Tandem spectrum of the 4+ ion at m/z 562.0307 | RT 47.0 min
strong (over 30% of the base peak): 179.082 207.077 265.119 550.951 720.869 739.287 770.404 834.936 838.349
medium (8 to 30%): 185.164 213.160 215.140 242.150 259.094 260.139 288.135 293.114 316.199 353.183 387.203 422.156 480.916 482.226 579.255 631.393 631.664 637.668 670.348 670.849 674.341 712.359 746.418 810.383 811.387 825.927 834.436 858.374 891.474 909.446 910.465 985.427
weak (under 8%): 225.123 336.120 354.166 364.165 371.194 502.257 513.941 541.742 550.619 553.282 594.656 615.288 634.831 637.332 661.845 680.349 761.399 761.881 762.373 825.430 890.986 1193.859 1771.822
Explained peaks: 631.393 (y5) | 316.199 (y5^2) | 746.418 (y6) | 634.831 (y11^2) | 670.348 (y12^2) | 720.869 (y13^2) | 480.916 (y13^3) | 770.404 (y14^2) | 513.941 (y14^3) | 834.436 (y15^2) | 890.986 (y16^2) | 637.332 (y17^3) | 680.349 (y18^3) | 207.077 (b1) | 336.120 (b2) | 712.359 (y13-NH3^2) | 761.399 (y14-H2O^2) | 825.430 (y15-H2O^2) | 825.927 (y15-NH3^2) | 179.082 (a1) | 242.150 (LQ internal) | 259.094 (EE internal) | 353.183 (ELQ-H2O internal) | 371.194 (ELQ internal) | 637.668 (y17^3 iso1) | 670.849 (y12^2 iso1) | 834.936 (y15^2 iso1)
Top hit: [+43.0058]-YEELQVTAGRHGDDLRNTK (0.99)
Formula: C93H149N31O34; Matched intensity: 52%; Cleavages seen: 10 of 18

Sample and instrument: Material from Homo sapiens was analysed. Conditions of this sample: strain: U2OS; extract: His10-SUMO-2 conjugate purification (denaturing). Protein digestion was performed with trypsin. Fragmented by HCD.